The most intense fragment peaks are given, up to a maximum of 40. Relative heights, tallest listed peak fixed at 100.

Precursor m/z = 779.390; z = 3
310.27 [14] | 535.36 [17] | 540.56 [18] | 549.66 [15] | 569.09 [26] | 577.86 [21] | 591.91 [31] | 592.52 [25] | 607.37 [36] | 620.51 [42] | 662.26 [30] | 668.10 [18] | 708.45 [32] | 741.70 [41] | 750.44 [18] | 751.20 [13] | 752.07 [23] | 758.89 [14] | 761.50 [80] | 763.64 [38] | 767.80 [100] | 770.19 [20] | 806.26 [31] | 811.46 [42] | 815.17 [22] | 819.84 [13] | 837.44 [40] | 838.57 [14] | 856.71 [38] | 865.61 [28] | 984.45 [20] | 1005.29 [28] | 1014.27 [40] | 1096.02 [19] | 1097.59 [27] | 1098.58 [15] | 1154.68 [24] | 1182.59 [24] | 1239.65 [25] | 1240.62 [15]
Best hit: VQHGIYIGTQGPTFETPAEYK (confidence 99%)
Modified residues: none; Backbone bonds with an ion: 11 of 20; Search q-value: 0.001; Observed mass: 2335.148 Da; Order taken from the database: V1-I5, G8-Q10, P12-T13, P17-E19
Fragment ions:
- y2, 310.27
- b5, 535.36
- b10-H2O++, 540.56
- b10++, 549.66
- b11++, 577.86
- y10++, 591.91
- y5, 607.37
- y11++, 620.51
- b13-H2O++, 668.10
- y6, 708.45
- b14++, 750.44
- y14++, 763.64
- b7, 811.46
- b15++, 815.17
- y15++, 819.84
- y7, 837.44
- y7 isotope, 838.57
- b16-H2O++, 856.71
- b16++, 865.61
- y8, 984.45
- b19++, 1014.27
- b20++, 1096.02
- b10, 1097.59
- b10 isotope, 1098.58
- b11, 1154.68
- y10, 1182.59
- y11, 1239.65
- y11 isotope, 1240.62

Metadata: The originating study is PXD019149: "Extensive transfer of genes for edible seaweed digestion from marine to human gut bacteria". Taxonomy: Bacteroides thetaiotaomicron. Sample details: strain: 3731. Digest: trypsin. Spectra were acquired on LTQ Orbitrap Classic. The fragment scans are low resolution (about ±0.5 m/z).